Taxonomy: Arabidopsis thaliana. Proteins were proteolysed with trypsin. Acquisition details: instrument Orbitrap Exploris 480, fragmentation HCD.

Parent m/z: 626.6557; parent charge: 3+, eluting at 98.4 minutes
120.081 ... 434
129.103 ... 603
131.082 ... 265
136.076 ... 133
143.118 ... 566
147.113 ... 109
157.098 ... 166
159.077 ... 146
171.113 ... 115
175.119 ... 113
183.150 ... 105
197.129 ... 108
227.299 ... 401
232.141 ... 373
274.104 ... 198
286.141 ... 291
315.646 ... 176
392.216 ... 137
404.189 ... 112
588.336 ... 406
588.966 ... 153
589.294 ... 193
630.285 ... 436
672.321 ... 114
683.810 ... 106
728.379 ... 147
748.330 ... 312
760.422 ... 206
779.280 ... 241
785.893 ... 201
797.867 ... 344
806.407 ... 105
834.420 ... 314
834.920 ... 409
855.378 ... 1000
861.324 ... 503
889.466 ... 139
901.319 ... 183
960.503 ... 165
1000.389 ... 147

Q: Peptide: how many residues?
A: Residues: 19.

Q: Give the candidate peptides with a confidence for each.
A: SADLGDLVFAEATPVSTGK (0.99)

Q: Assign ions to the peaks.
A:
120.081: immonium F
129.103: y1-H2O
131.082: a2
147.113: y1
159.077: b2
274.104: b3
286.141: int(DLG)
392.216: y4
588.336: y6
672.321: b7
760.422: y8
889.466: y9
960.503: y10